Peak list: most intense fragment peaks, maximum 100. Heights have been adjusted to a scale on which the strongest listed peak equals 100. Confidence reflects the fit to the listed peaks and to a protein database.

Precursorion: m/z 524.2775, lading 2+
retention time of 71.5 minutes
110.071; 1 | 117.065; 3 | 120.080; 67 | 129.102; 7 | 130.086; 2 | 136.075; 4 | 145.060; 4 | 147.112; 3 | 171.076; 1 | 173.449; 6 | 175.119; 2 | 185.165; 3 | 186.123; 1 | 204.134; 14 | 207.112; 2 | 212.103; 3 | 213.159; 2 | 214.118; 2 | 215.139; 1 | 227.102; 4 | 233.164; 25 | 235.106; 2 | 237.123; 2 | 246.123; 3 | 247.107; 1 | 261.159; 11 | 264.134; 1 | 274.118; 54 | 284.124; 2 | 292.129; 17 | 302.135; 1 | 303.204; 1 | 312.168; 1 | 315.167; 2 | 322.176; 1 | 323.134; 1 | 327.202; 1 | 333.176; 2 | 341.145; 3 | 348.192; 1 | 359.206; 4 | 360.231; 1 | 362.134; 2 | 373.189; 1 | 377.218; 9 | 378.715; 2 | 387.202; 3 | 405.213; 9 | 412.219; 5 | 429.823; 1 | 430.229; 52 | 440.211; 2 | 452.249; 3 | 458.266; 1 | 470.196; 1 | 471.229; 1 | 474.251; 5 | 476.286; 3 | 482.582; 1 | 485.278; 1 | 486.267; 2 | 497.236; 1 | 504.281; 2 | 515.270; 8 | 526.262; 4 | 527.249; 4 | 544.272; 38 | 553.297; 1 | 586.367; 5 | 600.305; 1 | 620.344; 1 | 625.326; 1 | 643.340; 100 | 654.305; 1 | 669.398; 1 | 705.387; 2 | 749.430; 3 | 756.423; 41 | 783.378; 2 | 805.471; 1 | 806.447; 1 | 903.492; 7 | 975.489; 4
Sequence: GSFIVNPEGK, probability 99%
PTMs: none; Elemental formula: C47H74N12O15; Theoretical neutral mass: 1046.5397 Da; Share of listed intensity explained: 88%; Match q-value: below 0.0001; Protein: Alkyl hydroperoxide reductase C (ahpC, A0A3E2VMW0); Location: 121-130; Species: Enterocloster citroniae; Precursor neutral mass: 1046.540 Da; Order not fixed by the main ion series: G1-S2
Labelled peaks: 117.065 -> a2, 120.080 -> F immonium, 129.102 -> y1-H2O, 130.086 -> y1-NH3, 145.060 -> b2, 147.112 -> y1, 185.165 -> int IV-CO, 186.123 -> y2-H2O, 204.134 -> y2, 207.112 -> int SF-CO, 212.103 -> int NP, 213.159 -> int IV, 214.118 -> int VN, 227.102 -> int PE, 233.164 -> int FI-CO, 235.106 -> int SF, 261.159 -> int FI, 264.134 -> a3, 274.118 -> b3-H2O, 284.124 -> int PEG, 292.129 -> b3, 315.167 -> y3-H2O, 322.176 -> y6²⁺, 323.134 -> int NPE-H2O, 327.202 -> int IVN, 333.176 -> y3, 341.145 -> int NPE, 348.192 -> int SFI, 360.231 -> int FIV, 377.218 -> a4, 378.715 -> y7²⁺, 387.202 -> b4-H2O, 405.213 -> b4, 412.219 -> y4-H2O, 430.229 -> y4, 440.211 -> int VNPE, 452.249 -> y8²⁺, 476.286 -> a5, 486.267 -> b5-H2O, 504.281 -> b5, 515.270 -> precursor-H2O²⁺, 526.262 -> y5-H2O, 527.249 -> y5-NH3, 544.272 -> y5, 625.326 -> y6-H2O, 643.340 -> y6, 756.423 -> y7, 903.492 -> y8

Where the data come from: Recorded for this sample: material: cell lysate; treatment: vehicle (DMSO); time: 4 h. The digestion used trypsin. What were the spectra measured on? Orbitrap Fusion.